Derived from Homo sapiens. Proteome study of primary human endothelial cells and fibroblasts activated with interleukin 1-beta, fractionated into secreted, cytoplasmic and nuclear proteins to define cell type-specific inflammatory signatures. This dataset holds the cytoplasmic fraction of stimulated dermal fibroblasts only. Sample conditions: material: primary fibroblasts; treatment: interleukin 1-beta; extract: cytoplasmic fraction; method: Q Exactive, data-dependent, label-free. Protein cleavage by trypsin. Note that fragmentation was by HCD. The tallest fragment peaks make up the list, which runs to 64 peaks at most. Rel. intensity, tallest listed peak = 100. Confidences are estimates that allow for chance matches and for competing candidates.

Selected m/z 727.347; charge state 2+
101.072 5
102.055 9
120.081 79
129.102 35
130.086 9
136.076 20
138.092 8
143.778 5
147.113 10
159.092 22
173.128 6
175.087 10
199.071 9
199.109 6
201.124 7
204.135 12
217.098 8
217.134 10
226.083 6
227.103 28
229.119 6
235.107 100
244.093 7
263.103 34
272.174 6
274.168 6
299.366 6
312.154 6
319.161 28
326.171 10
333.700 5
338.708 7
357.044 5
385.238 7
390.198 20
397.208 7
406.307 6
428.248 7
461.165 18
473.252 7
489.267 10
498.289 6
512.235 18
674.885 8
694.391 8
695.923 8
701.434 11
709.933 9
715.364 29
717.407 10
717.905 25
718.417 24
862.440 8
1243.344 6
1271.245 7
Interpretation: DFESLFPEVAN[Deamidated]GK (prob. 99%)
Modified residues: deamidation on N11; Molecular formula: C66H96N14O23; Monoisotopic mass: 1452.6773 Da; Cleavages seen: 8 of 12; From protein: Cobalamin trafficking protein CblD (MMADHC, Q9H3L0); Location: 160-172; Residues whose order the peaks leave open: D1-F2, E3-L5, P7-E8
Annotation: 102.055 is imm E; 120.081 is imm F; 129.102 is y(1)-H2O; 130.086 is y(1)-NH3; 147.113 is y(1); 173.128 is internal SL-CO; 199.109 is internal PE-CO; 201.124 is internal SL; 204.135 is y(2); 227.103 is internal PE; 229.119 is internal EV; 235.107 is a(2); 244.093 is internal AN[Deamidated]G; 263.103 is b(2); 319.161 is y(3); 326.171 is internal PEV; 390.198 is y(4); 397.208 is internal PEVA; 461.165 is b(4)-H2O; 489.267 is y(5); 512.235 is internal PEVAN[Deamidated]; 715.364 is y(7); 862.440 is y(8)